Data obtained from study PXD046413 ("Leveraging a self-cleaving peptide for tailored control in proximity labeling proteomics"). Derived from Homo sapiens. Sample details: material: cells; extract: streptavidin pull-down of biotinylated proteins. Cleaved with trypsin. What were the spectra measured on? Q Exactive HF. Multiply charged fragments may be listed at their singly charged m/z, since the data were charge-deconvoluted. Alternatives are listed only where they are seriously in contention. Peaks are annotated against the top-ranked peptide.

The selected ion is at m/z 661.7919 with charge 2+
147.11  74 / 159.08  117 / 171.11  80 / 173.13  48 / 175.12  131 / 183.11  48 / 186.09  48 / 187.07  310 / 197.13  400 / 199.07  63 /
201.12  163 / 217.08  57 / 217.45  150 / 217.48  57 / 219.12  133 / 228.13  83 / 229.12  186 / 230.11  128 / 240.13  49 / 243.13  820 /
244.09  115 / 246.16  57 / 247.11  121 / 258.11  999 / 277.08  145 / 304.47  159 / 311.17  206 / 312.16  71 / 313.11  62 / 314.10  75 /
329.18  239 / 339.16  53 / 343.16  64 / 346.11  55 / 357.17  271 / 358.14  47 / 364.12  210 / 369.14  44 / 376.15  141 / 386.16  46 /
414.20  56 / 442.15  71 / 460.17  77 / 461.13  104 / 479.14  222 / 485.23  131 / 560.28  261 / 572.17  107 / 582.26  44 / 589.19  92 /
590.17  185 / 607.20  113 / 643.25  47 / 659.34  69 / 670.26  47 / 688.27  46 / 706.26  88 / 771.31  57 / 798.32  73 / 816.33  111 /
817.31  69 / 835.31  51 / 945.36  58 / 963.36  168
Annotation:
m/z 187.07: b2
m/z 258.11: b3
m/z 357.17: b4
m/z 485.23: b5
m/z 816.33: b8
m/z 963.36: b9
m/z 243.13: y2-H2O
m/z 339.16: b4-H2O
m/z 582.26: b6-H2O
m/z 670.26: b7-NH3
m/z 798.32: b8-H2O
m/z 945.36: b9-H2O
m/z 159.08: a2
m/z 230.11: a3
m/z 329.18: a4
m/z 343.16: int. VQD
m/z 346.11: int. SEM(ox)-H2O
m/z 364.12: int. SEM(ox)
m/z 376.15: int. EM(ox)V
m/z 414.20: int. DAVQ
m/z 460.17: int. QDSE
m/z 479.14: int. DSEM(ox)
Candidate: ADAVQDSEM(ox)VEL, probability 0.99
Modifications: oxidation on M9
Chemical formula: C53H87N13O24S
Precursor mass error: -1.1 ppm
Bond coverage: 6 of 11
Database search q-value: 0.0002
Taxon: Homo sapiens
Neutral mass: 1321.569 Da
Order taken from the database: A1-D2, D6-E8, V10-L12